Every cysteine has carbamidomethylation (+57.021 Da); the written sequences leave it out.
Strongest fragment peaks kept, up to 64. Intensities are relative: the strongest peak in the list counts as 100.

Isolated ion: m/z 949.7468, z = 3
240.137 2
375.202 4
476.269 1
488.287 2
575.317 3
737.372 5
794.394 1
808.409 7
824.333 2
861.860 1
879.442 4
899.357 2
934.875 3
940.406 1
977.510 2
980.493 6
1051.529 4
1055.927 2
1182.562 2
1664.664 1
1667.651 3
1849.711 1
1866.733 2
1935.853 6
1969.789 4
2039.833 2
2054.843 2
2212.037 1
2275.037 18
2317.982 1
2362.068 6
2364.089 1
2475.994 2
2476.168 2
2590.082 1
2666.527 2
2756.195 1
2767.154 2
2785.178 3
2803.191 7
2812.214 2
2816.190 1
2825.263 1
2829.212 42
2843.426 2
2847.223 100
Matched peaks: 476.269 -> y4 | 737.372 -> y7 +SSS | 808.409 -> y8 +A | 879.442 -> y9 +A | 980.493 -> y10 +T | 1051.529 -> y11 +A | 2054.843 -> y19 | 2590.082 -> y23 | 977.510 -> b8 | 2039.833 -> b17 | 1055.927 -> b18++ +A | 240.137 -> b2-H2O | 1849.711 -> b15-H2O | 2847.223 -> p
Hits: {"EKLCYVALDFENEM(ox)ATAASSSSLEK plus a calcium ion in place of two protons (+37.947 Da), site not determined": "40%", "none of these": "60%"}
Neutral mass: 2846.219 Da

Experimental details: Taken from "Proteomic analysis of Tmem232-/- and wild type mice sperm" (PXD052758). The sample originates from Mus musculus. Recorded for this sample: material: sperm from caudal epididymis; time: 8 weeks old; multiplexed genotypes: Tmem232 knockout and wild type. Proteolysis was carried out with trypsin. MS instrument: timsTOF Pro. Fragments with a clear isotope pattern were recalculated as singly charged ions.